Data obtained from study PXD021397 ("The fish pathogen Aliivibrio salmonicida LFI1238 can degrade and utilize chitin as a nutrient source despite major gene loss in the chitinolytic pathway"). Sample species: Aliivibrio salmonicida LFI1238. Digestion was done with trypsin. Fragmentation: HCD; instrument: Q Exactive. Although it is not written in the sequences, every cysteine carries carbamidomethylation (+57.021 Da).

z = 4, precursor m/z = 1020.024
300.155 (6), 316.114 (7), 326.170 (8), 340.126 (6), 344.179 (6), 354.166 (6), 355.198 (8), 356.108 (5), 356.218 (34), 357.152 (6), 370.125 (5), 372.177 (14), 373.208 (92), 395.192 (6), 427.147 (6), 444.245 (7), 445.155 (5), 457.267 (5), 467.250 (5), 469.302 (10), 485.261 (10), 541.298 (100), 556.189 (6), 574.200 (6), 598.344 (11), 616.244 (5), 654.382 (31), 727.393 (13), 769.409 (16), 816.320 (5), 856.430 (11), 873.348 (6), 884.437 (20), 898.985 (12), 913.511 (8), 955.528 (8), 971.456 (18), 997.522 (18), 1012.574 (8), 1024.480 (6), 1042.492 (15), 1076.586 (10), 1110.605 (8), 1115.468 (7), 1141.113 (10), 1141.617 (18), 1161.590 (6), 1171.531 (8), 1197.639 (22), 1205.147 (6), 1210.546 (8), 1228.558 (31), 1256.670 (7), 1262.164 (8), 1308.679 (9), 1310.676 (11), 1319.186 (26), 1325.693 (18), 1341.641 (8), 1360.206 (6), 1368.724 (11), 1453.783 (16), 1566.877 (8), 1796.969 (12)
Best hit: LLELEEEDAEGLVNNQEELITELKQSLLDDIPAPEK
Estimated confidence: 99%
Modifications: none
Chemical formula: C177H290N42O67
Theoretical neutral mass: 4076.0576 Da
Explained intensity: 89%
Bond coverage: 29 of 35
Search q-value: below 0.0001
From protein: Cytochrome c-type biogenesis protein (VSAL_I2273, B6EJ31)
Species: Aliivibrio salmonicida
Measured neutral mass: 4076.067 Da
Fragment ions: y5 541.298, y3 373.208, b3 356.218, y6 654.382, b11 1228.558, y23++ 1319.186, y11 1197.639, y8 884.437, b8 971.456, y20++ 13C 1141.617, y12 1325.693, y9 997.522, y7 769.409, y13 1453.783, b9 1042.492, internal-ELE 372.177, b6 727.393, y16++ 898.985, y16 1796.969, b5 598.344, y23-NH3++ 1310.676, b7 856.430, y24++ 1368.724, internal-LELE 485.261, b4 469.302, y19++ 1076.586, y20++ 1141.113, y12-NH3 1308.679, b10 1171.531, b11-H2O 1210.546, y22++ 1262.164, y3-H2O 355.198, y17++ 955.528, y14 1566.877, y10 1110.605, b12 1341.641, internal-DIP 326.170, y4 444.245, internal-EDA 316.114, internal-PAPE 395.192, internal-ELE-H2O 354.166, y24-NH3++ 1360.206, y21++ 1205.147, b9-H2O 1024.480, internal-EGL 300.155, internal-NNQ 357.152, internal-EEDA 445.155, internal-ELIT 457.267